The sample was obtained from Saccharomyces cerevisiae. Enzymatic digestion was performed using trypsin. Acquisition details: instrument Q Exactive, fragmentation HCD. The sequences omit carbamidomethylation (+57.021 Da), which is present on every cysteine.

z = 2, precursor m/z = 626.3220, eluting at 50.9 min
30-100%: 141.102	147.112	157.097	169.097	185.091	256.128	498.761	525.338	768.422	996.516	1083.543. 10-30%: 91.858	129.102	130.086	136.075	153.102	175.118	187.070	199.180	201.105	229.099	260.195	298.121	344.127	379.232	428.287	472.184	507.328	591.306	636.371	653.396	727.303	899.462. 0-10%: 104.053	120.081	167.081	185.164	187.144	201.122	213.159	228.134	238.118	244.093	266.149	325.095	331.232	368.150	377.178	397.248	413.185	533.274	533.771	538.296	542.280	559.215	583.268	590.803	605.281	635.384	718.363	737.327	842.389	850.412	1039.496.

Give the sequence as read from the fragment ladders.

The precursor m/z of 626.3220 at charge 2+ translates to a neutral mass of 1250.629 Da.

y ladder, starting at 19.018 for water plus a proton, read from the C-terminus:
y1 147.112: +128.094 = K
y2 260.195: +113.083 = L/I
y3 331.232: +71.037 = A
y4 428.287: +97.055 = P
y5 525.338: +97.051 = P
y6 653.396: +128.058 = Q
y7 768.422: +115.026 = D
y8 899.462: +131.040 = M
y9 996.516: +97.054 = P
y10 1083.543: +87.027 = S
Last y ion to whole peptide (MH+): 168.09 = a gap that fits A + P (order open)

From the N-terminus, the b series, with one proton (1.007) as its origin:
b2 169.097: +168.090 = a gap that fits A + P (order open)
b3 256.128: +87.031 = S
b? 727.303: +471.175 = a gap (residues unknown)

Result: (168.090 Da)SPMDQPPALK, incomplete where a mass is shown. I and L are not distinguished.

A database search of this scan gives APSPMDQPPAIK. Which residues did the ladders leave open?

168.090 Da is AP, whose residues add up to 168.090.
The peptide's calculated mass is 1250.633 Da.

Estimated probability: 0.99
Peak annotations:
y(1) 147.112
y(2) 260.195
y(3) 331.232
y(4) 428.287
y(5) 525.338
y(6) 653.396
y(7) 768.422
y(8) 899.462
y(9) 996.516
y(9)++ 498.761
y(10) 1083.543
y(10)++ 542.280
y(11)++ 590.803
b(2) 169.097
b(3) 256.128
b(7) 727.303
y(1)-H2O 129.102
y(1)-NH3 130.086
y(6)-NH3 636.371
y(10)-H2O++ 533.274
b(3)-H2O 238.118
a(2) 141.102
a(3) 228.134
int PS-CO 157.097
int PS-H2O 167.081
int PS 185.091
int PM-CO 201.105
int PM 229.099
int DQ 244.093
int PPA 266.149
int PMD 344.127
int PPAI 379.232
int PSPM 413.185
int PMDQ 472.184
imm M 104.053